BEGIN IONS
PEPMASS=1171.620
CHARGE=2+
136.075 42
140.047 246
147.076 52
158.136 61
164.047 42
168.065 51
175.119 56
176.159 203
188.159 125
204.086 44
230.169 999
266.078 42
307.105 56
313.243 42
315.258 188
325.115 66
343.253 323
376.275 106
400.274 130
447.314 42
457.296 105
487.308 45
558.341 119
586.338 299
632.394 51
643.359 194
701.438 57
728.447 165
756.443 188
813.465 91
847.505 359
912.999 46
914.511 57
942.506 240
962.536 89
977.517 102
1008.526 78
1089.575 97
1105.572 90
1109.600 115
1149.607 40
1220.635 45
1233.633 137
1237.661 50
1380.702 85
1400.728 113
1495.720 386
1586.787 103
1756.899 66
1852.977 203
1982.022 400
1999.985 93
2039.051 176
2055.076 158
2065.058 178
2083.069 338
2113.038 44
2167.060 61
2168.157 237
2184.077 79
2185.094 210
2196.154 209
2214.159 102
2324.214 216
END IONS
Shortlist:
1) [TMT6plex]-LGGEGLGEYQFDK[TMT6plex]ETLQ	confident
Modifications: a TMT 6/10/11-plex tag on the N-terminus and a TMT 6/10/11-plex tag on K13 | Monoisotopic mass: 2341.2207 Da | Intensity explained: 74% | Bonds covered: 16 of 16 | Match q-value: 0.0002 | Species: Nematostella vectensis | Precursor neutral mass: 2341.225 Da | Residues whose order the peaks leave open: none
Peak assignments:
230.169,whole tag
1982.022,b14
1495.720,b12
847.505,y5
2083.069,b15
343.253,b1
586.338,b4
942.506,b8
2168.157,a16
2196.154,b16
1852.977,b13
643.359,b5
756.443,b6
315.258,a1
2065.058,b15-H2O
728.447,a6
2055.076,a15
1233.633,b10
400.274,b2
558.341,a4
1109.600,y7
1400.728,y9
457.296,b3
1586.787,y11
1089.575,b16-H2O²⁺
1999.985,y16
813.465,b7
1105.572,b9
962.536,y6
1380.702,b11
1756.899,y13
701.438,internal K[TMT6plex]ETL
914.511,a8
147.076,y1
1237.661,y8
487.308,internal K[TMT6plex]E
1220.635,y8-NH3
136.075,imm(Y)

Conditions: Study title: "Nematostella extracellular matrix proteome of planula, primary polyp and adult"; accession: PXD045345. This one is from Nematostella vectensis. The sample: material: decellularized mesoglea (extracellular matrix). The digesting enzyme was trypsin. The data come from Q Exactive.